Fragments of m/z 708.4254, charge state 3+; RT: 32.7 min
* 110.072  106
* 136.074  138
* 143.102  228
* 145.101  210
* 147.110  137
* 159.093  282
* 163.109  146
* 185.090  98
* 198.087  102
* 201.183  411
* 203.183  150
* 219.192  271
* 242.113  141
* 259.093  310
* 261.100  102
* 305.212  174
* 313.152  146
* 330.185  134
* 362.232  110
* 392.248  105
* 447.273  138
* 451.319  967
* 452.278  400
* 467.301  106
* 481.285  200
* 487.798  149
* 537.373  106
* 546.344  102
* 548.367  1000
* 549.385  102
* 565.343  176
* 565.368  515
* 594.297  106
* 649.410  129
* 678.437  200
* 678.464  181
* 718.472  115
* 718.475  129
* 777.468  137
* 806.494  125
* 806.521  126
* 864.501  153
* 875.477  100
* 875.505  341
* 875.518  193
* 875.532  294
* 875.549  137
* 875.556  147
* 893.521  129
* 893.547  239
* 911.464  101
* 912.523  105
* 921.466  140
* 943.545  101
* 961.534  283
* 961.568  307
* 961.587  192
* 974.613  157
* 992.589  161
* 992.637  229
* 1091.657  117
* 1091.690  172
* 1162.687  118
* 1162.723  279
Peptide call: [iTRAQ8plex]-FLLQSVVAPSGATPK[iTRAQ8plex] [firm, 99%]
Monoisotopic mass: 2122.2611 Da
Mass error: -3.2 ppm
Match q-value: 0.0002
Peak labels: 242.113: internal-PSG, 305.212: tag ion, 313.152: internal-APSG, 451.319: y1, 452.278: b1, 481.285: y7^2, 537.373: a2, 548.367: y2, 565.368: b2, 649.410: y3, 678.437: b3, 777.468: y5, 806.521: b4, 864.501: y6, 875.532: b5-18, 893.547: b5, 943.545: y7-18, 961.568: y7, 974.613: b6-18, 992.589: b6, 1091.690: b7, 1162.723: b8

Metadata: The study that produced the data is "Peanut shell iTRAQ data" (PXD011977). The sample derives from Arachis hypogaea. Recorded for this sample: run type: fraction series; material: shell; extract: high-pH reversed-phase peptide fraction; itraq channels: mixed treatment conditions. Digestion was done with trypsin. Recorded on TripleTOF 5600.